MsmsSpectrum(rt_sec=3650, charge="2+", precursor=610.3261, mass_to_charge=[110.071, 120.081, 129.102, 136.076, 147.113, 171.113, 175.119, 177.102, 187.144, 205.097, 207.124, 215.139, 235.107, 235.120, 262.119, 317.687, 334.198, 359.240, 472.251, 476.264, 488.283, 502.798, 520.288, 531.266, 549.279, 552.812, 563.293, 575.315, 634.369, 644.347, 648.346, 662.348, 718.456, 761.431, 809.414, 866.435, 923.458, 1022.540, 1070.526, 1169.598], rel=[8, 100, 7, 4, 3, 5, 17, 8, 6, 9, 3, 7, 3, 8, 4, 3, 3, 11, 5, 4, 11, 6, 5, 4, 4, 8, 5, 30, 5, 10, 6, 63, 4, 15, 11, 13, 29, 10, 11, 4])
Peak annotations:
  120.081 immonium F
  175.119 y1
  552.812 y9^2+
  718.456 y6
Hits:
#1 DRDDIIFGLR 0.90
Modifications: none
Chemical formula: C53H86N16O17
Share of listed intensity explained: 27%
Backbone bonds with an ion: 3 of 9
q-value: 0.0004
Observed mass: 1218.638 Da
Order taken from the database: R2-D4, I5-L9

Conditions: Digestion of the proteins employed trypsin. Fragmentation was carried out by HCD, with Orbitrap Exploris 480 as the instrument.